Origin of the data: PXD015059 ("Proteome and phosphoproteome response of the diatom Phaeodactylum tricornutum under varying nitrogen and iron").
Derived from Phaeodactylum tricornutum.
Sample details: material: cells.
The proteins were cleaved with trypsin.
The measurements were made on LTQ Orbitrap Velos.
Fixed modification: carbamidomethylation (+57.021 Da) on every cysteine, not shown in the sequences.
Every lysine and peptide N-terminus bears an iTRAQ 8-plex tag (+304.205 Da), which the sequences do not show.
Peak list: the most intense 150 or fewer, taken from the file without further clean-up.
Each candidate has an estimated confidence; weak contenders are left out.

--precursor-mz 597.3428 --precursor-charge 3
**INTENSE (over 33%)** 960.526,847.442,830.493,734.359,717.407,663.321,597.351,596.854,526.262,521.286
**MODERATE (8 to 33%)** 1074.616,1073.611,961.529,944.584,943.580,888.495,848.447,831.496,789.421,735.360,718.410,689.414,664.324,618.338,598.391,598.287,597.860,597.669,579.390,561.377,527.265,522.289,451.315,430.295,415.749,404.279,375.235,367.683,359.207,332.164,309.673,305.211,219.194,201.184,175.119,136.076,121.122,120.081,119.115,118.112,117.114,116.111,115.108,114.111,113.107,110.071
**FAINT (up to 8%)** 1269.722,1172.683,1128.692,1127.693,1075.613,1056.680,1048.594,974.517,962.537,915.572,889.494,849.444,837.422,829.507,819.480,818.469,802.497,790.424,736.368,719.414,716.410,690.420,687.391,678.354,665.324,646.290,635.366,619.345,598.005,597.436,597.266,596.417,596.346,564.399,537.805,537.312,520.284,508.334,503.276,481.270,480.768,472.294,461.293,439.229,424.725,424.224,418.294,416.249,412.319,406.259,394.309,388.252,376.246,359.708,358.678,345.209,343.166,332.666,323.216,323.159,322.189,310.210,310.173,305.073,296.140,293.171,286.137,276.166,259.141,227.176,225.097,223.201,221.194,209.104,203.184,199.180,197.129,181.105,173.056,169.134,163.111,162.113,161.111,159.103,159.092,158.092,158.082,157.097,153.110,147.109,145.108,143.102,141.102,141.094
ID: TDPVLLLAHSYTR (99%)
PTMs: only the fixed ones
Explained intensity: 67%
Protein: Uncharacterized protein (PTTT1_LOCUS14237, A0A8J9S2C8)
Measured neutral mass: 1789.007 Da
Stretches of unproven order: none
Peak annotations: b2 = 521.286; b4 = 717.407; y6 = 734.359; y7 = 847.442; y5 = 663.321; b5 = 830.493; y8 = 960.526; y4 = 526.262; reporter ion = 114.111; y9 = 1073.611; y7 iso1 = 848.447; b3 = 618.338; imm. H = 110.071; y6 iso1 = 735.360; reporter ion = 113.107; y5++ = 332.164; b4 iso1 = 718.410; reporter ion = 117.114; b6 = 943.580; reporter ion = 116.111; y8 iso1 = 961.529; reporter ion = 118.112; reporter ion = 121.122; y1 = 175.119; b5 iso1 = 831.496; reporter ion = 115.108; reporter ion = 119.115; b2 iso1 = 522.289; y5 iso1 = 664.324; y9 iso1 = 1074.616; a4 = 689.414; intact tag = 305.211; y6++ = 367.683; y4 iso1 = 527.265; imm. Y = 136.076; b6 iso1 = 944.584; y5++ iso1 = 332.666; b3 iso1 = 619.345; b2-H2O = 503.276; y7++ = 424.224; a5 = 802.497; y8++ = 480.768; LL internal = 227.176; y6 iso2 = 736.368; b1 = 406.259; y5-H2O++ = 323.159; PV internal = 197.129; y3 = 439.229; PV-CO internal = 169.134; y9++ = 537.312; y7 iso2 = 849.444; y5-NH3 = 646.290; AH internal = 209.104; LL-CO internal = 199.180; b8 = 1127.693; y9 iso2 = 1075.613; b4 iso2 = 719.414; y1-NH3 = 158.092; y11 = 1269.722; LAH internal = 322.189; PVL internal = 310.210; y11++ = 635.366; y2 = 276.166; a4 iso1 = 690.420; y8 iso2 = 962.537; HS internal = 225.097; b8 iso1 = 1128.692; y2-NH3 = 259.141; y7++ iso1 = 424.725; y5 iso2 = 665.324; y6-H2O++ = 358.678; y10 = 1172.683; y8++ iso1 = 481.270